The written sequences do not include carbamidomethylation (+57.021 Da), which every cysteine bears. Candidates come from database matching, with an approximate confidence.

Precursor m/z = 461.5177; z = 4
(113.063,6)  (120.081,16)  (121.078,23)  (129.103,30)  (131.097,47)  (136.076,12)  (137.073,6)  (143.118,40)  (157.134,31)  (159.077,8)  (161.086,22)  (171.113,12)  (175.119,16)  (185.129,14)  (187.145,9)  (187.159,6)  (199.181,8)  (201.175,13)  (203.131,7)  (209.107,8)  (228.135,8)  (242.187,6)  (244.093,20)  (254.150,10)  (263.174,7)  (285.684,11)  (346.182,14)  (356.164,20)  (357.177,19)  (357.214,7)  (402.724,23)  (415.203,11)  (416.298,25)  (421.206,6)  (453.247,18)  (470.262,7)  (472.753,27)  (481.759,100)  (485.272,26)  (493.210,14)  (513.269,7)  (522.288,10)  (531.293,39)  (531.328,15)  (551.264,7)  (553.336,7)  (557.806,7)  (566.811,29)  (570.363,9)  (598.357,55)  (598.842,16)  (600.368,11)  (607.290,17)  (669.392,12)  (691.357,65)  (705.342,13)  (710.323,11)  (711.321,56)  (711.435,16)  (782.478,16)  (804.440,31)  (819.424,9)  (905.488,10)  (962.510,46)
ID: LKDGALLAVGTLCDKLR
ID confidence: 0.99
Theoretical neutral mass: 1842.0397 Da
Intensity explained: 62%
Cleavages seen: 13 of 16
Source protein: Importin beta-like SAD2 homolog (At3g59020, F4J738)
Taxon: Arabidopsis thaliana
Observed mass: 1842.042 Da
Order taken from the database: L1-K2, G4-A5, K15-L16
Peak identities: 481.759: y8++, 691.357: y5, 598.357: b6, 962.510: y8, 143.118: int AV-CO, 531.293: y9++, 157.134: int AL-CO, 804.440: y6, 566.811: y10++, 472.753: y8-H2O++, 485.272: b5, 416.298: y3, 402.724: y6++, 244.093: int DGA, 357.177: int DGAL, 453.247: y7++, 782.478: b8, 175.119: y1, 711.435: b7, 531.328: y4, 346.182: y5++, 185.129: int AL, 171.113: int AV, 905.488: y7, 522.288: y9-H2O++, 570.363: a6, 159.077: int GT, 228.135: int AVG, 557.806: y10-H2O++, 357.214: b3, 242.187: b2

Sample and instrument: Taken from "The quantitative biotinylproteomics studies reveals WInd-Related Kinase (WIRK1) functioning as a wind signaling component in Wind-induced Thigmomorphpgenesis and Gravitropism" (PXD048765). This sample is of Arabidopsis thaliana origin. Aerial tissue urea extraction, streptavidin enrichment of biotinylproteins, SDS-PAGE in-gel trypsin digestion, streptavidin enrichment of biotinylpeptides, C18 nanoLC, Orbitrap Fusion Lumos, HCD, data-dependent acquisition. Recorded for this sample: material: aerial parts; treatment: wind 4 m/s for 5 min; genotype: MKK1-TurboID transgenic. Mass spectrometer: Orbitrap Fusion Lumos.